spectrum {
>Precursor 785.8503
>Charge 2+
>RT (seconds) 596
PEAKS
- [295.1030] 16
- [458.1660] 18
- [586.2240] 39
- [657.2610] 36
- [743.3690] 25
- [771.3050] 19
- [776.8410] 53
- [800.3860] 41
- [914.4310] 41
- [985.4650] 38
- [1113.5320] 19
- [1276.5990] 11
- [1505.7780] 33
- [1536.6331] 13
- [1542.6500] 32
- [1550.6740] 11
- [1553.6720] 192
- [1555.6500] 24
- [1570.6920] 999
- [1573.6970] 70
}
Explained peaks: 743.3690 = y(6) | 800.3860 = y(7) | 914.4310 = y(8) | 985.4650 = y(9) | 1113.5320 = y(10) | 1276.5990 = y(11) | 295.1030 = b(2) | 458.1660 = b(3) | 586.2240 = b(4) | 657.2610 = b(5) | 771.3050 = b(6) | 776.8410 = precursor-H2O 2+ | 1570.6920 = precursor
Sequence: [+27.9949]-HEYQANGPEDLNR, 0.85
Modified residues: formylation on the N-terminus
Molecular formula: C65H95N21O25
Matched intensity: 78%
Bonds covered: 6 of 12
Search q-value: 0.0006
Protein: Destrin (Dstn, Q9R0P5)
Residues: 133-145
Stretches of unproven order: H1-E2, P8-R13

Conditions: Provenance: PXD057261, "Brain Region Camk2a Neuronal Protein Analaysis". The sample under study is from Mus musculus. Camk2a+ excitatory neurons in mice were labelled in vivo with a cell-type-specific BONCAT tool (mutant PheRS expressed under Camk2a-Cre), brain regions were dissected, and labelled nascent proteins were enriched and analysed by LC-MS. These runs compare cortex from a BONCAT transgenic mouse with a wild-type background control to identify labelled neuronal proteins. Recorded for this sample: extract: BONCAT-labelled protein enrichment (DBCO beads). The peptides result from digestion with trypsin. MS used: timsTOF Pro.